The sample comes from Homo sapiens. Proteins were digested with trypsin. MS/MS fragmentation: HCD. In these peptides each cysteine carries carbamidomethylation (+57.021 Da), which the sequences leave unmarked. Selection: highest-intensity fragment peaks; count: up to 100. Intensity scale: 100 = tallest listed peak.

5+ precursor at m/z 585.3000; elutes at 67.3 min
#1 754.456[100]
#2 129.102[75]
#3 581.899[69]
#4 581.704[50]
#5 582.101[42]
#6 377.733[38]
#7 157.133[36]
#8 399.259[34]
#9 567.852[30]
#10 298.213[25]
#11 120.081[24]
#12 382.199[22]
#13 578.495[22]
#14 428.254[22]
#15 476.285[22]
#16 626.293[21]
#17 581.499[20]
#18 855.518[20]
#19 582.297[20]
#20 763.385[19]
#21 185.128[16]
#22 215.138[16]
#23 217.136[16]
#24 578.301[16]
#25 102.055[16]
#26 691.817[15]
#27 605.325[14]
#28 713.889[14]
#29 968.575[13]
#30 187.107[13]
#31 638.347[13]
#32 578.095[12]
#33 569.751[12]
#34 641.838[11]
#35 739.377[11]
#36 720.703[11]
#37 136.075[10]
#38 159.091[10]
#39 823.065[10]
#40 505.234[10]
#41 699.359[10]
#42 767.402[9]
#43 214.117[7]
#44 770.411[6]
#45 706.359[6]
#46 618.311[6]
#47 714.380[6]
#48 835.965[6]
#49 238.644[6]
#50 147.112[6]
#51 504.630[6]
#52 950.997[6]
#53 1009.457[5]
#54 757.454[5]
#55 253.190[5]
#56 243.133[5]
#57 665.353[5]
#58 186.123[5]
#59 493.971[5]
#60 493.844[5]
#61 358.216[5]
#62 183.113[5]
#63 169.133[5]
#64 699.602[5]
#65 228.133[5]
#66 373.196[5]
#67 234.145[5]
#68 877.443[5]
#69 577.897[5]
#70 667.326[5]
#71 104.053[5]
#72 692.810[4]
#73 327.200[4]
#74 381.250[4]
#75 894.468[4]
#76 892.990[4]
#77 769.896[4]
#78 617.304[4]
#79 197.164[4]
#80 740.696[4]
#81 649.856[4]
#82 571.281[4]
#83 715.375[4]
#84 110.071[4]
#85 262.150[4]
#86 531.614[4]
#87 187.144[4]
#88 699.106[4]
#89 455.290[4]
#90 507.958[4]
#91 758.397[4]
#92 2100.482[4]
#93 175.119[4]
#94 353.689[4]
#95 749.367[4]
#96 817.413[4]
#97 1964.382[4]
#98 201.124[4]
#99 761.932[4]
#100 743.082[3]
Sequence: KLNVTEQ(deam)EKIDKLMIEMDGTENKSK (0.55) / KLN(deam)VTEQEKIDKLMIEMDGTENKSK (0.30) / KLNVTEQEKIDKLMIEMDGTENKSK as its M+1 isotope (0.15)
Species: Homo sapiens
What each peak is, assuming the first: y(1)-H2O (129.102), precursor-NH3^5 (581.899), precursor-H2O^5 (581.704), precursor-NH3^5 isotope (582.101), y(7)++ (382.199), y(4) (476.285), y(11)++ (626.293), precursor-NH3^5 2nd isotope (582.297), y(7) (763.385), imm(E) (102.055), y(12)++ (691.817), y(5) (605.325), y(10)++ (569.751), b(11)-NH3++ (641.838), b(18)+++ (720.703), y(9)++ (505.234), y(6) (706.359), b(12)++ (714.380), y(4)++ (238.644), y(1) (147.112), y(9) (1009.457), LMI internal (358.216), y(7)-H2O++ (373.196), y(2) (234.145), imm(M) (104.053), LNV internal (327.200), b(15)++ (892.990), y(11)-H2O++ (617.304), b(4) (455.290), y(6)++ (353.689), b(13)-H2O++ (761.932)